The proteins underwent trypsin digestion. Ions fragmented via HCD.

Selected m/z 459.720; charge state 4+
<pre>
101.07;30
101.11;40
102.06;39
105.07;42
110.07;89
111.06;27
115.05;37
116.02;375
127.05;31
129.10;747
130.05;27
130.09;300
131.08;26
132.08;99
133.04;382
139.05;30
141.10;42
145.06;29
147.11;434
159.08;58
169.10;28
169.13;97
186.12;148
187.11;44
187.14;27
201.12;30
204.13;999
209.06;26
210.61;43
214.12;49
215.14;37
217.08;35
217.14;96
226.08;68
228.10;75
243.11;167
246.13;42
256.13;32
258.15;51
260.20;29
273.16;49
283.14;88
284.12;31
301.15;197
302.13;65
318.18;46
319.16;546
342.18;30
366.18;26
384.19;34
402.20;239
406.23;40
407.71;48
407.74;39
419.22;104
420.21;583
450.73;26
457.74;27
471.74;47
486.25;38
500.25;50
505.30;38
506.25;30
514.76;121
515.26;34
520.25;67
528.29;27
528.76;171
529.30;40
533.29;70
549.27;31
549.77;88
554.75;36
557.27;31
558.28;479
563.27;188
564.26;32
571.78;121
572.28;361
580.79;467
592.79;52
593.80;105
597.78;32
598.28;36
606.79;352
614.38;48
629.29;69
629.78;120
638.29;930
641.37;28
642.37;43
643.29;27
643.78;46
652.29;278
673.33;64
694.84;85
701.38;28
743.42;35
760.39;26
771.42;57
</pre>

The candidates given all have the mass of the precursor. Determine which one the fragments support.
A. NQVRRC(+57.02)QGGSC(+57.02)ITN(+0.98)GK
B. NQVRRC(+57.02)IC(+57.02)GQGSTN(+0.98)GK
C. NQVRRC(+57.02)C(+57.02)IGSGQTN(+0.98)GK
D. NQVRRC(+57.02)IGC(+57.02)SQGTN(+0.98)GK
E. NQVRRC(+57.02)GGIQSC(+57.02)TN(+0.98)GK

Choice A, NQVRRC(+57.02)QGGSC(+57.02)ITN(+0.98)GK.

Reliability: 99%
Assignments:
147.11: y1
204.13: y2
319.16: y3
420.21: y4
210.61: y4 2+
533.29: y5
243.11: b2
342.18: b3
407.71: b6 2+
471.74: b7 2+
500.25: b8 2+
528.76: b9 2+
572.28: b10 2+
652.29: b11 2+
129.10: y1-H2O
130.09: y1-NH3
186.12: y2-H2O
187.11: y2-NH3
301.15: y3-H2O
302.13: y3-NH3
402.20: y4-H2O
258.15: y5-H2O 2+
226.08: b2-NH3
520.25: b9-NH3 2+
563.27: b10-H2O 2+
643.29: b11-H2O 2+
643.78: b11-NH3 2+
115.05: int GG
127.05: int GS-H2O
145.06: int GS
187.14: int IT-CO
215.14: int IT
217.08: int TN(+0.98)
101.07: immonium Q
101.11: immonium K
133.04: immonium C(cam)